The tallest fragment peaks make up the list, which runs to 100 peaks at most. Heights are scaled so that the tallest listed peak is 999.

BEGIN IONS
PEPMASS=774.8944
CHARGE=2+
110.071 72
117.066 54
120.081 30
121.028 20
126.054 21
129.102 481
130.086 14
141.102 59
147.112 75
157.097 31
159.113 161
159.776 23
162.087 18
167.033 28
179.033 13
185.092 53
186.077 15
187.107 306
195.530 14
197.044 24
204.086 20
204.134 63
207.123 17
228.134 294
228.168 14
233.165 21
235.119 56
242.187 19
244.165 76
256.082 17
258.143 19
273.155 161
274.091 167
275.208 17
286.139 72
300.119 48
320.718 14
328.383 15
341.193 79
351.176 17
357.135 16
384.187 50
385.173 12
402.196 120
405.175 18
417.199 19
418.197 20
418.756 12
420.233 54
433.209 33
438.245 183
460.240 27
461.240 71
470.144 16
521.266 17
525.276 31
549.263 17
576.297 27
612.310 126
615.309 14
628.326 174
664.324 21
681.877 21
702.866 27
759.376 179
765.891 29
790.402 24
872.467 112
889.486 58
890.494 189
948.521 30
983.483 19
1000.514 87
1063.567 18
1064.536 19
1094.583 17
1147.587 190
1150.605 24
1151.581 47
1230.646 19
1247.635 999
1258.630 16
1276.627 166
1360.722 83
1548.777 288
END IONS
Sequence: (cam)-SKEFQLFSSPHGK (0.80); SK(cam)EFQLFSSPHGK (0.05)
These differ only in where the modification sits.
Taxon: Homo sapiens; Neutral mass: 1547.774 Da
Ions assigned (first sequence):
110.071 → immonium H
117.066 → a1
120.081 → immonium F
129.102 → y1-H2O
130.086 → y1-NH3
147.112 → y1
187.107 → y2-NH3
204.134 → y2
273.155 → b2
341.193 → y3
384.187 → b3-H2O
385.173 → b3-NH3
402.196 → b3
405.175 → EFQ internal
420.233 → y4-H2O
438.245 → y4
460.240 → b7-H2O(2+)
525.276 → y5
549.263 → b4
612.310 → y6
664.324 → b11-H2O(2+)
702.866 → y12(2+)
759.376 → y7
765.891 → p-H2O(2+)
790.402 → b6
872.467 → y8
983.483 → y9-NH3
1000.514 → y9
1147.587 → y10
1258.630 → y11-H2O
1276.627 → y11
1548.777 → p

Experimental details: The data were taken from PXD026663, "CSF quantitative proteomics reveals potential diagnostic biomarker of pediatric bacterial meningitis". The sample originates from Homo sapiens. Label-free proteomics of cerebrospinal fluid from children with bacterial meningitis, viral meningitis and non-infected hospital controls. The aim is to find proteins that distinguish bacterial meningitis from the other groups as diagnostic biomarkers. Sample details: material: cerebrospinal fluid. Cleavage enzyme: trypsin. Acquired on Q Exactive. These are deconvoluted peaks, so an ion of higher charge, the precursor included, can appear at its 1+ m/z.